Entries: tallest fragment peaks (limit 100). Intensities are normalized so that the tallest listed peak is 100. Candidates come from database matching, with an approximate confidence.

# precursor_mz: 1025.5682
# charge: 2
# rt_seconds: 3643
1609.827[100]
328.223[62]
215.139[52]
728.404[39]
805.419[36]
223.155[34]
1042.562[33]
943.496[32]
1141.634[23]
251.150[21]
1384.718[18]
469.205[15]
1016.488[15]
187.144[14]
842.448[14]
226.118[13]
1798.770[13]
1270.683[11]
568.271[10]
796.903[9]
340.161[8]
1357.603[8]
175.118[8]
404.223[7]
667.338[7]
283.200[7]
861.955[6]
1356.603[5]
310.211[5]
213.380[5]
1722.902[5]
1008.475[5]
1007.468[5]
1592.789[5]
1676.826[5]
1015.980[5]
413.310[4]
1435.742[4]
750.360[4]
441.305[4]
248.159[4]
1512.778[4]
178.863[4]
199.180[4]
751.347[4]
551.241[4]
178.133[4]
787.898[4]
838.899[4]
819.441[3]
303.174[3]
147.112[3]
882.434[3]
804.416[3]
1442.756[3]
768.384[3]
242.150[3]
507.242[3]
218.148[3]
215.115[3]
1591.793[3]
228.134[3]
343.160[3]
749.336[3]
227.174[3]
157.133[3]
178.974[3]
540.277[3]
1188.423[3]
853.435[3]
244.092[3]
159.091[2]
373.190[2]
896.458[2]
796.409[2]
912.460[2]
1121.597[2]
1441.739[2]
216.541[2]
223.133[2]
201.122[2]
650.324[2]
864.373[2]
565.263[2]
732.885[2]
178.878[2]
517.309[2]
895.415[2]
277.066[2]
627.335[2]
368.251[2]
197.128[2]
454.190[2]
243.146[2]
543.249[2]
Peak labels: 1609.827 y14; 328.223 b3; 215.139 b2; 728.404 y6; 805.419 y14²⁺; 1042.562 y9; 943.496 y8; 1141.634 y10; 1384.718 y12; 469.205 internal PQNE; 187.144 a2; 842.448 y7; 226.118 internal PQ; 1270.683 y11; 568.271 internal PQNEV; 796.903 y14-NH3²⁺; 340.161 internal PQN; 175.118 y1; 404.223 y3; 667.338 internal PQNEVV; 861.955 y15²⁺; 310.211 b3-H2O; 1722.902 y15; 1592.789 y14-NH3; 413.310 a4; 441.305 b4; 1512.778 y13; 199.180 internal LL-CO; 303.174 y2; 228.134 internal NL; 343.160 internal NEV; 227.174 internal LL; 244.092 internal NE; 796.409 y14-H2O²⁺; 201.122 internal VT; 517.309 y4; 197.128 b2-H2O
What it could be:
#1 TLLLPQNEVVTNPNLTQR, high
Modified residues: none | Molecular formula: C89H152N26O29 | Precursor error: -0.0 ppm | Explained intensity: 69% | Bonds covered: 15 of 17 | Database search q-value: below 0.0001 | Precursor neutral mass: 2049.122 Da

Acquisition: The origin of the sample is Maribacter sp. MAR_2009_72. Experimental condition: strain: MAR_2009_72 (DSM 29384); material: cells; medium: HaHa_100V with 0.3 g/L casamino acids; treatment: galactose; dose: 2 g/L; time: harvest at OD600 0.25. Peptides were produced with trypsin as the protease. Fragmentation was carried out by HCD, with Q Exactive HF as the instrument.